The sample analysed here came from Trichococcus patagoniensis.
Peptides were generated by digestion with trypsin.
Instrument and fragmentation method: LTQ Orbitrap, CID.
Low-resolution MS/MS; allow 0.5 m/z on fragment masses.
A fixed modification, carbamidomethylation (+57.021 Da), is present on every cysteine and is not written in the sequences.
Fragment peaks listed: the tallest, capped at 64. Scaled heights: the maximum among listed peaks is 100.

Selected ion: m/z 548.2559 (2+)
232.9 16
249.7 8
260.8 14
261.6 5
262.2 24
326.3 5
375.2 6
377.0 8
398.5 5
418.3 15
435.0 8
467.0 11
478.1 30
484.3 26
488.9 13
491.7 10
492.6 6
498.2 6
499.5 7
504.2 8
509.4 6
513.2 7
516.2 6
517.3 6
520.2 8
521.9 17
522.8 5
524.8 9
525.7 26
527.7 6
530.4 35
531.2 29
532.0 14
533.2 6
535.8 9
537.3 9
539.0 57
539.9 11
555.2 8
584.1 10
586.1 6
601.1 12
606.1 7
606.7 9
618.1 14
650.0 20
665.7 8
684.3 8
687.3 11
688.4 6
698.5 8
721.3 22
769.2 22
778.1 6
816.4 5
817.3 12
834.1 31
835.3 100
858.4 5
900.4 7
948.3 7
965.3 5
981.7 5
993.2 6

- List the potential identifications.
  LFNNETDSR (0.99)

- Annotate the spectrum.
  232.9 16 a2
249.7 8 unassigned
260.8 14 unassigned
261.6 5 unassigned
262.2 24 y2
326.3 5 unassigned
375.2 6 b3
377.0 8 y3
398.5 5 unassigned
418.3 15 y7^2+
435.0 8 unassigned
467.0 11 unassigned
478.1 30 y4
484.3 26 unassigned
488.9 13 unassigned
491.7 10 y8^2+
492.6 6 unassigned
498.2 6 unassigned
499.5 7 unassigned
504.2 8 unassigned
509.4 6 unassigned
513.2 7 unassigned
516.2 6 unassigned
517.3 6 unassigned
520.2 8 unassigned
521.9 17 unassigned
522.8 5 unassigned
524.8 9 unassigned
525.7 26 unassigned
527.7 6 unassigned
530.4 35 unassigned
531.2 29 unassigned
532.0 14 unassigned
533.2 6 unassigned
535.8 9 unassigned
537.3 9 unassigned
539.0 57 precursor-H2O^2+
539.9 11 unassigned
555.2 8 unassigned
584.1 10 unassigned
586.1 6 unassigned
601.1 12 b5-NH3
606.1 7 unassigned
606.7 9 unassigned
618.1 14 b5
650.0 20 unassigned
665.7 8 unassigned
684.3 8 unassigned
687.3 11 unassigned
688.4 6 unassigned
698.5 8 unassigned
721.3 22 y6
769.2 22 unassigned
778.1 6 unassigned
816.4 5 unassigned
817.3 12 b7-NH3 or y7-H2O
834.1 31 b7
835.3 100 y7
858.4 5 unassigned
900.4 7 unassigned
948.3 7 unassigned
965.3 5 y8-NH3
981.7 5 unassigned
993.2 6 unassigned

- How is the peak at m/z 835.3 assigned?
  mz=835.3; ion=y7; description=the last 7 residues (NNETDSR), charge 1+

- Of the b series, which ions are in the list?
  b3, b5 and b7.